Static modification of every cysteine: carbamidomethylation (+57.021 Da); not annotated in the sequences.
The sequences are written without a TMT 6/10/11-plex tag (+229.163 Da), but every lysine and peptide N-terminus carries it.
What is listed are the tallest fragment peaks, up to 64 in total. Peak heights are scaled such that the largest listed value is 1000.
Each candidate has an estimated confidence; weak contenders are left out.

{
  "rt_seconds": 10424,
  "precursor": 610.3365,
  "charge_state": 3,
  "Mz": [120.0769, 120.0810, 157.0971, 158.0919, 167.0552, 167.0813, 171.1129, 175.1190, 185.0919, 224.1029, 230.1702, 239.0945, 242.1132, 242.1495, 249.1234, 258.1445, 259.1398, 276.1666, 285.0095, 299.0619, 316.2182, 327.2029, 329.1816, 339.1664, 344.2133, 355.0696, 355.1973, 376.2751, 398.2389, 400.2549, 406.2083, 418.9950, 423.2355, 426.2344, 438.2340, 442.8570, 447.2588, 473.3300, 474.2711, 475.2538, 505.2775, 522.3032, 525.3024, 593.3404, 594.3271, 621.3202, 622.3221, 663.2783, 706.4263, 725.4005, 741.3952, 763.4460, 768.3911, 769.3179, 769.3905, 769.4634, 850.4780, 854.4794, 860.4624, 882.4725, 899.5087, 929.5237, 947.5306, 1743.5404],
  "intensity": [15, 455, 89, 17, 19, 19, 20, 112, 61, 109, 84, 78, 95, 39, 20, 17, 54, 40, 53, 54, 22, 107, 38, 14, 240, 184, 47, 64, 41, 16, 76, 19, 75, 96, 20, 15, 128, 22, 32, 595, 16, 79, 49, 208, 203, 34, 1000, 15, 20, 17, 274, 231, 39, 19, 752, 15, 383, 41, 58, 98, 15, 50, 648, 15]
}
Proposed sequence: NMFFIPSGLAVFTR
Assignment confidence: secure, 99%
Formula: C84[13C]4H134N19[15N]O20S
Monoisotopic mass: 1827.9909 Da
Precursor mass error: -1.7 ppm
Share of listed intensity explained: 87%
Bond coverage: 13 of 13
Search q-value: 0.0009
Protein match: Constitutive coactivator of peroxisome proliferator-activated receptor gamma (FAM120B, Q96EK7)
Species: Homo sapiens
Measured neutral mass: 1827.988 Da
Stretches of unproven order: none
Assignments:
120.0810 F immonium
157.0971 internal PS-CO
158.0919 y1-NH3
167.0813 internal PS-H2O
171.1129 internal GL
175.1190 y1
185.0919 internal PS
224.1029 internal PSG-H2O
230.1702 tag ion
242.1132 internal PSG
242.1495 internal GLA
249.1234 internal FT
258.1445 internal SGL
259.1398 y2-NH3
276.1666 y2
316.2182 a1
329.1816 internal SGLA
344.2133 b1
355.1973 internal IPSG
406.2083 y3-NH3
423.2355 y3
426.2344 internal PSGLA
447.2588 a2
474.2711 y9^2
475.2538 b2
505.2775 y4-NH3
522.3032 y4
525.3024 internal PSGLAV
593.3404 y5
594.3271 a3
622.3221 b3
706.4263 y6
741.3952 a4
763.4460 y7
769.3905 b4
850.4780 y8
854.4794 a5
882.4725 b5
929.5237 y9-H2O
947.5306 y9

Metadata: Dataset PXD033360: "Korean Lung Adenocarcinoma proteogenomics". Source species: Homo sapiens. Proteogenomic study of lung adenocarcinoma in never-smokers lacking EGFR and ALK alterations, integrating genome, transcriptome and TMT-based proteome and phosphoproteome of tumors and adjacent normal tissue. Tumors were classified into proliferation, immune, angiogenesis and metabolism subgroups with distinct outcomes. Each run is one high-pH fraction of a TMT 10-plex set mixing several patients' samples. Recorded for this sample: material: lung tissue; clinical group: never-smoker lung adenocarcinoma without EGFR or ALK alteration; extract: tryptic peptides, high-pH reversed-phase fraction, global proteome; fraction: 10. Proteins were proteolysed with trypsin. Acquired on Q Exactive with HCD.